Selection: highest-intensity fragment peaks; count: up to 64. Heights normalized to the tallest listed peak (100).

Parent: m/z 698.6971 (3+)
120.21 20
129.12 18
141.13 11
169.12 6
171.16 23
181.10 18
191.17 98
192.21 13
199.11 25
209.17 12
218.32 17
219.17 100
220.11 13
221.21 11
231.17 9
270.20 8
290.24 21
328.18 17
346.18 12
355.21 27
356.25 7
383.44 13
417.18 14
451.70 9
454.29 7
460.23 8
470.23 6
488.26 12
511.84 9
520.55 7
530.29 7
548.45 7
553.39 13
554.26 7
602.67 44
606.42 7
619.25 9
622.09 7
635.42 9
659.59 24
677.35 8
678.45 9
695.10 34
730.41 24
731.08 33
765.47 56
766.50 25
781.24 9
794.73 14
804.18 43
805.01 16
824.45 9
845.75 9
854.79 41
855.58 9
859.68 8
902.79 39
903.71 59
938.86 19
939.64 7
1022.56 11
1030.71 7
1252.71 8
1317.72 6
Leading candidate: AFAPTFAASAEKHPDVVHAK, very high
PTMs: none | Chemical formula: C96H144N26O27 | Precursor mass error: +0.0 ppm | Share of listed intensity explained: 62% | Taxon: Mycolicibacterium smegmatis | Observed mass: 2093.069 Da
What each peak is: 218.32 -> y2, 355.21 -> y3, 454.29 -> y4, 553.39 -> y5, 765.47 -> y7, 383.44 -> y7^2+, 1030.71 -> y9, 1317.72 -> y12, 659.59 -> y12^2+, 695.10 -> y13^2+, 730.41 -> y14^2+, 804.18 -> y15^2+, 854.79 -> y16^2+, 602.67 -> y17^3+, 219.17 -> b2, 290.24 -> b3, 488.26 -> b5, 635.42 -> b6, 129.12 -> y1-18, 845.75 -> y16-18^2+, 470.23 -> b5-18, 191.17 -> a2, 678.45 -> a7, 902.79 -> y17^2+ or y8, 938.86 -> y18^2+ or b18^2+, 120.21 -> imm F, 356.25 -> y3 iso1, 766.50 -> y7 iso1

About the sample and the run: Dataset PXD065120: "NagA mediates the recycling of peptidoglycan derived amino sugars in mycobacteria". Source species: Mycolicibacterium smegmatis. The proteins underwent trypsin digestion. Instrument: Orbitrap Fusion. Fragment tolerance: 0.5 m/z.